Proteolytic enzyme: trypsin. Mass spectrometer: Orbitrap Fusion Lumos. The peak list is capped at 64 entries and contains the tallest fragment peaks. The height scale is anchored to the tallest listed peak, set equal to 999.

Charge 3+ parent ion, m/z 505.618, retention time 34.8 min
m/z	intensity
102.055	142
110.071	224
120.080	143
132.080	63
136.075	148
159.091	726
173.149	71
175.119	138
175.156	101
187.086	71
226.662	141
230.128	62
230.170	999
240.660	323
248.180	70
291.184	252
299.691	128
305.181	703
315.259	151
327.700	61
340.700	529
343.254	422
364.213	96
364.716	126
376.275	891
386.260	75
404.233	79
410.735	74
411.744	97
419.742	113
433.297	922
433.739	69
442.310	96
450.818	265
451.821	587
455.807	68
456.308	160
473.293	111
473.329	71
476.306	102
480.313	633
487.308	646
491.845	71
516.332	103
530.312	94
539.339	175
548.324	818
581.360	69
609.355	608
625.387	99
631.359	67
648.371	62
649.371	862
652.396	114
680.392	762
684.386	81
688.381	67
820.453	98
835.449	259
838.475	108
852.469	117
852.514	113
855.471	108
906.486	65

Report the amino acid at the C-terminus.
K (lysine).

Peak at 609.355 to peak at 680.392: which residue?
Gap 71.037: alanine (A), residue mass 71.037.

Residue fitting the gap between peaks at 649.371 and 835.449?
Peak-to-peak difference 186.078; matches tryptophan (W), residue mass 186.079.

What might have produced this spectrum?
1) [+229.1629]-IHEAWTDGK[+229.1629]: 99%

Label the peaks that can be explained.
230.170 (whole tag), 433.297 (y_2), 376.275 (y_1), 649.371 (y_4), 548.324 (y_3), 680.392 (b_4), 159.091 (imm. W), 305.181 (b_3^2), 480.313 (b_2), 609.355 (b_3), 340.700 (b_4^2), 343.254 (b_1), 240.660 (b_2^2), 835.449 (y_5), 110.071 (imm. H), 315.259 (a_1), 102.055 (imm. E), 652.396 (a_4), 530.312 (y_3-H2O), 581.360 (a_3), 433.739 (b_5^2), 631.359 (y_4-H2O), 906.486 (y_6)

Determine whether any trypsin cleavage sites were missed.
No missed sites.

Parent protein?
Actinin alpha 4 (ACTN4, A0ABI8AA22), residues 537 to 545; number of other genes with the same peptide: 1.

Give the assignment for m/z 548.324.
m/z 548.324 = y_3; the last 3 residues (DGK), charge 1+.

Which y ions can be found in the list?
y1, y2, y3, y4, y5 and y6.